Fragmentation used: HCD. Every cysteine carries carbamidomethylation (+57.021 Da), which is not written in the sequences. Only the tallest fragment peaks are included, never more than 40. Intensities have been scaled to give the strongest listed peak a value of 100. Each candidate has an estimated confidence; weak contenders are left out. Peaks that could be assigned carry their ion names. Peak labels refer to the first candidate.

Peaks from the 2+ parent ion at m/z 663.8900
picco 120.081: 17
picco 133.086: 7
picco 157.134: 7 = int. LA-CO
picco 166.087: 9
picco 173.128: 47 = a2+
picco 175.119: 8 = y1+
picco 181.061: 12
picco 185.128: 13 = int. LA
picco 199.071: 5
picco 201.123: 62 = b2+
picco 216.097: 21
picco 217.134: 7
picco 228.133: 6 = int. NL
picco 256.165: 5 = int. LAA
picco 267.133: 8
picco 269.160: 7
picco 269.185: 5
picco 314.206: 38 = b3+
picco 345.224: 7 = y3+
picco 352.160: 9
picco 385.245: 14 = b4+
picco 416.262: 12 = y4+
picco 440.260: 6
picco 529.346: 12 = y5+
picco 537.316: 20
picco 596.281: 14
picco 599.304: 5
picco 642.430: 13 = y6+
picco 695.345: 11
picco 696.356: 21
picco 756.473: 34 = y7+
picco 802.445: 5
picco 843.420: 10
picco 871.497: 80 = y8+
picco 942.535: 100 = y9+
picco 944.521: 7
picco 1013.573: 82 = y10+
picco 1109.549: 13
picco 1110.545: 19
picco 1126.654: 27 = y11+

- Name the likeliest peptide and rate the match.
  SLLAAN[Deamidated]NLLAGLR
Certainty: 98%
Alternatives: n/a

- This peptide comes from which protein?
  Glyoxylate reductase/hydroxypyruvate reductase (GRHPR, Q9UBQ7), residues 306 to 318.